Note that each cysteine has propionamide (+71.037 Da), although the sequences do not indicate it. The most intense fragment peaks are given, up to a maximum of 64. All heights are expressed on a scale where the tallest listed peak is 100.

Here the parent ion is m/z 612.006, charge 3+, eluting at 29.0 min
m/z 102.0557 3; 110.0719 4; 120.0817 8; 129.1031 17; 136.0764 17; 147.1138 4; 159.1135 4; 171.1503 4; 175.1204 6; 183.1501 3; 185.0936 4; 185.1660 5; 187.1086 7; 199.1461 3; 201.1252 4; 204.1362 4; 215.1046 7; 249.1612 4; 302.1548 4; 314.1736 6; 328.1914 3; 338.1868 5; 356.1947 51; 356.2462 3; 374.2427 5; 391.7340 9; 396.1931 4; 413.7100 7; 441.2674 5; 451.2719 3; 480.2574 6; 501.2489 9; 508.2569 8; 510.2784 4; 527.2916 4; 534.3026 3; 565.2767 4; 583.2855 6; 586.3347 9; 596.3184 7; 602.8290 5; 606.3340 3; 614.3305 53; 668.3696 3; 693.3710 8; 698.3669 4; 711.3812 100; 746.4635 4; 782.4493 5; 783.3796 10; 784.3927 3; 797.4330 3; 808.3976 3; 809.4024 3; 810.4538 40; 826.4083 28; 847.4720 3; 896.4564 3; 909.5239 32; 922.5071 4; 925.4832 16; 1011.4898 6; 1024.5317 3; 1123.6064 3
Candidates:
#1 YLSHLPVVVDP(ox)SHGIGK (prob. 0.75)
#2 YLSHLPVVVDPSH(ox)GIGK (prob. 0.10)
Observed mass: 1832.996 Da
Peak assignments for the leading candidate:
m/z 102.0557 3 none; 110.0719 4 immonium H; 120.0817 8 none; 129.1031 17 y1-H2O; 136.0764 17 immonium Y; 147.1138 4 y1; 159.1135 4 y3²⁺; 171.1503 4 VV-CO internal; 175.1204 6 none; 183.1501 3 none; 185.0936 4 none; 185.1660 5 none; 187.1086 7 y2-NH3; 199.1461 3 VV internal; 201.1252 4 LS internal; 204.1362 4 y2; 215.1046 7 VD internal; 249.1612 4 a2; 302.1548 4 none; 314.1736 6 VVD internal; 328.1914 3 none; 338.1868 5 LSH internal; 356.1947 51 b6²⁺; 356.2462 3 none; 374.2427 5 y4; 391.7340 9 none; 396.1931 4 none; 413.7100 7 y8²⁺; 441.2674 5 none; 451.2719 3 LSHL internal; 480.2574 6 none; 501.2489 9 b4; 508.2569 8 P(ox)SHGI internal; 510.2784 4 none; 527.2916 4 none; 534.3026 3 none; 565.2767 4 P(ox)SHGIG internal; 583.2855 6 none; 586.3347 9 a5; 596.3184 7 b5-H2O; 602.8290 5 none; 606.3340 3 parent-NH3³⁺; 614.3305 53 b5; 668.3696 3 none; 693.3710 8 b6-H2O; 698.3669 4 none; 711.3812 100 b6; 746.4635 4 none; 782.4493 5 none; 783.3796 10 none; 784.3927 3 none; 797.4330 3 none; 808.3976 3 y8-H2O; 809.4024 3 none; 810.4538 40 b7; 826.4083 28 y8; 847.4720 3 none; 896.4564 3 none; 909.5239 32 b8; 922.5071 4 none; 925.4832 16 y9; 1011.4898 6 none; 1024.5317 3 y10; 1123.6064 3 b10

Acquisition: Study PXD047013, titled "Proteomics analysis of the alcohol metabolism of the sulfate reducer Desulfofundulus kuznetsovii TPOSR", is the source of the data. Organism(s): Desulfofundulus sp. TPOSR. Sample conditions: strain: TPOSR (DSM 110707); genome: GCF_011393055.1; material: cells; treatment: lactate (20 mM) as electron donor; time: mid-exponential phase. Enzymatic digestion was performed using trypsin. MS instrument: Orbitrap Exploris 480 | fragmentation: HCD.